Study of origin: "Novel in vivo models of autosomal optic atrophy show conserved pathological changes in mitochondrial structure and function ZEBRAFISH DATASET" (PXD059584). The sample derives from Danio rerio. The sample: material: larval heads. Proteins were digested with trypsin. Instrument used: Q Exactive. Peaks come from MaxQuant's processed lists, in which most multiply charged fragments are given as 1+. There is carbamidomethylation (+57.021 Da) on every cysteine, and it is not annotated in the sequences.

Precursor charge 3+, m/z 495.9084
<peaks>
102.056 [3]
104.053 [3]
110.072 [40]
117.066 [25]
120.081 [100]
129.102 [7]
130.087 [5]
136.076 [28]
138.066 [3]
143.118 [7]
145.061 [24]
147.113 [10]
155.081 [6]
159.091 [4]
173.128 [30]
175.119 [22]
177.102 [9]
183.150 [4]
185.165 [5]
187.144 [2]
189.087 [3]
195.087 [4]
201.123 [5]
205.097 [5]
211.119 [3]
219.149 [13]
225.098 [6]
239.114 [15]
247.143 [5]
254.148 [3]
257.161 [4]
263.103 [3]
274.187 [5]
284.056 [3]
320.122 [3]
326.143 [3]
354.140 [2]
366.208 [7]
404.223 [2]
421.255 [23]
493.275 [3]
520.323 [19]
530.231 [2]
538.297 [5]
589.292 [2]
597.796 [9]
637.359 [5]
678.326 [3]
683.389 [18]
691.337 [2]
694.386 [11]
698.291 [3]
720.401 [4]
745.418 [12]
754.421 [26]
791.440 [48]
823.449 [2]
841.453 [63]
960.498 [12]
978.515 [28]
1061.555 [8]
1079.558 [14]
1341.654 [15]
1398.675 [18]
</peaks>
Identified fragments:
* 175.119 = y1
* 274.187 = y2
* 421.255 = y3
* 520.323 = y4
* 683.389 = y5
* 754.421 = y6
* 841.453 = y7
* 978.515 = y8
* 1079.558 = y9
* 597.796 = y10^2
* 1341.654 = y11
* 1398.675 = y12
* 145.061 = b2
* 257.161 = y2-NH3
* 404.223 = y3-NH3
* 823.449 = y7-H2O
* 960.498 = y8-H2O
* 1061.555 = y9-H2O
* 691.337 = y12-NH3^2
* 117.066 = a2
* 177.102 = int GF-CO
* 205.097 = int GF
* 211.119 = int TH-CO
* 219.149 = int VF-CO
* 225.098 = int HS
* 239.114 = int TH
* 247.143 = int VF
* 263.103 = int FD
* 320.122 = int GFD
* 326.143 = int THS
* 354.140 = int DTH
* 110.072 = H immonium
* 120.081 = F immonium
* 136.076 = Y immonium
Sequence: SGFDTHSAYVFVR
Confidence: 99%
PTMs: none
Formula: C68H96N18O20
Error: -1.0 ppm
Matched intensity: 73%
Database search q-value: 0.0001
Source protein: Myomesin 1A (skelemin) (myom1a, A0A8M1NUG4)
Residues: 368-380
Protein's organism: Danio rerio
Measured neutral mass: 1484.703 Da
Order taken from the database: none